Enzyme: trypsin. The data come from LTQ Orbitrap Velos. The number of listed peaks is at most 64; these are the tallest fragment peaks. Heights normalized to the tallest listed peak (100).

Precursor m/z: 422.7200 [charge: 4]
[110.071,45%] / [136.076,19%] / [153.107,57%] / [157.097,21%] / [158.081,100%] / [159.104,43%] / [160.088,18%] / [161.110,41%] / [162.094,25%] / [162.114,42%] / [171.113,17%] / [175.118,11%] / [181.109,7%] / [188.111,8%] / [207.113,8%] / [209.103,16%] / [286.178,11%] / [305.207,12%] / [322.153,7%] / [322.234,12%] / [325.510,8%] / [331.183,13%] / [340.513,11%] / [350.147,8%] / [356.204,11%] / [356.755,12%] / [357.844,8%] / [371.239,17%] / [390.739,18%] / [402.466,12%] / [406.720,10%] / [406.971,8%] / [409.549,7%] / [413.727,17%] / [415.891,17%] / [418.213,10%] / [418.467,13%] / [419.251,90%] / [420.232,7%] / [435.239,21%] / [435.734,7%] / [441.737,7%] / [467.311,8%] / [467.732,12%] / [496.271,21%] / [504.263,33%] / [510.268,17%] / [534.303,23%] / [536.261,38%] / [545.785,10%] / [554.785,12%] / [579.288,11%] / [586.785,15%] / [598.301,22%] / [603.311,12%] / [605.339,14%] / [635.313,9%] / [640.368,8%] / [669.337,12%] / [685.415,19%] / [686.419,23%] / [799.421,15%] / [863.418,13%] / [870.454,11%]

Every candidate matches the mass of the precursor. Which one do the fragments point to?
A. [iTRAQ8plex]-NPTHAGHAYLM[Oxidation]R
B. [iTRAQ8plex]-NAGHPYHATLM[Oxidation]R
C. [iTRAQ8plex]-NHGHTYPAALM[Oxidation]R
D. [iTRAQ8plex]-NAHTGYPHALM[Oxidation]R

It's A: [iTRAQ8plex]-NPTHAGHAYLM[Oxidation]R.

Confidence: 99%
Fragment ions: 175.12 y1 +R, 322.15 y2 +M[Oxidation], 435.24 y3 +L, 598.30 y4 +Y, 669.34 y5 +A, 863.42 y7 +GH, 467.73 y8^2 +A, 536.26 y9^2 +H, 357.84 y9^3, 586.79 y10^2 +T, 635.31 y11^2 +P, 419.25 b1 +[iTRAQ8plex]-N, 441.74 b6^2, 510.27 b7^2 +H, 340.51 b7^3, 545.79 b8^2 +A, 371.24 y3-64, 534.30 y4-64, 605.34 y5-64, 799.42 y7-64, 870.45 y8-64, 435.73 y8-64^2, 504.26 y9-64^2, 554.79 y10-64^2, 603.31 y11-64^2, 406.72 precursor-64^4, 418.21 precursor-18^4, 418.47 precursor-17^4, 110.07 immonium H, 136.08 immonium Y, 406.97 precursor-64^4 isotope